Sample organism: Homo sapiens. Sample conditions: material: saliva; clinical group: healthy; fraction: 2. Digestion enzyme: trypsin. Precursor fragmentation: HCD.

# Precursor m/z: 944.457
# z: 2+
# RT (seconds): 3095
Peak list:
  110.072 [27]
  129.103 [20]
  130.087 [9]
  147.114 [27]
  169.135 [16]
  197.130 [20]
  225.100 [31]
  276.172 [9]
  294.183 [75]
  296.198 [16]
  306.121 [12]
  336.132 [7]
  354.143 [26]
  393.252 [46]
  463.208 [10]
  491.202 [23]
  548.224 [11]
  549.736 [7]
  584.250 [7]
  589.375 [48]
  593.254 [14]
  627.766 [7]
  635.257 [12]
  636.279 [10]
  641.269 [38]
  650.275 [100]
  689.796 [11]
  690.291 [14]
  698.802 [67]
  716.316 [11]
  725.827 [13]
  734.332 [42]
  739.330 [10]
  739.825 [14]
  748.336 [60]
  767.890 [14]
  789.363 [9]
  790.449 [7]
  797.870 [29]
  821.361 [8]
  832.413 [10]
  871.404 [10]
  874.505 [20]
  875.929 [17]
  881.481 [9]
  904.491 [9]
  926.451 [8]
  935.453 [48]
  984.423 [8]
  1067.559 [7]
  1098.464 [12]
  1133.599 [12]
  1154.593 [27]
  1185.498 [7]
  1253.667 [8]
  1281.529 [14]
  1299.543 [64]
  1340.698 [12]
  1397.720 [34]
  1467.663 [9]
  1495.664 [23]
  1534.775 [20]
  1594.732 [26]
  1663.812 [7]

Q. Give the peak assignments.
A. 147.114 (y1 +K), 294.183 (y2 +F), 393.252 (y3 +V), 589.375 (y5 +PV), 790.449 (y7 +SN), 904.491 (y8 +N), 1067.559 (y9 +Y), 1154.593 (y10 +S), 1253.667 (y11 +V), 1340.698 (y12 +S), 1397.720 (y13 +G), 1534.775 (y14 +H), 767.890 (y14²⁺), 1663.812 (y15 +Q[Deamidated]), 832.413 (y15²⁺), 875.929 (y16²⁺ +S), 225.100 (b2 +HS), 354.143 (b3 +Q[Deamidated]), 491.202 (b4 +H), 548.224 (b5 +G), 635.257 (b6 +S), 734.332 (b7 +V), 821.361 (b8 +S), 984.423 (b9 +Y), 1098.464 (b10 +N), 549.736 (b10²⁺), 1185.498 (b11 +S), 593.254 (b11²⁺), 1299.543 (b12 +N), 650.275 (b12²⁺), 698.802 (b13²⁺ +P), 1495.664 (b14 +V), 748.336 (b14²⁺), 1594.732 (b15 +V), 797.870 (b15²⁺), 871.404 (b16²⁺ +F), 129.103 (y1-H2O), 130.087 (y1-NH3), 276.172 (y2-H2O), 336.132 (b3-H2O), 716.316 (b7-H2O), 584.250 (b11-H2O²⁺), 1281.529 (b12-H2O), 641.269 (b12-H2O²⁺), 689.796 (b13-H2O²⁺), 690.291 (b13-NH3²⁺), 739.330 (b14-H2O²⁺), 739.825 (b14-NH3²⁺), 789.363 (b15-NH3²⁺), 463.208 (a4), 1467.663 (a14), 935.453 (precursor-H2O²⁺), 169.135 (PV-CO internal), 197.130 (PV internal), 296.198 (PVV internal), 110.072 (imm H)

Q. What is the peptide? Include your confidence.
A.
* HSQ[Deamidated]HGSVSYNSNPVVFK (99%)

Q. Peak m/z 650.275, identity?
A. m/z 650.275 represents b12²⁺, namely the first 12 residues (HSQHGSVSYNSN), charge 2+.

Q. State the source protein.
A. Filaggrin (FLG, P20930), residues 3993 to 4009.

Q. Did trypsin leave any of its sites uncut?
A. Missed sites: 0.

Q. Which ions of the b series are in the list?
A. b2, b3, b4, b5, b6, b7, b8, b9, b10, b11, b12, b13, b14, b15 and b16.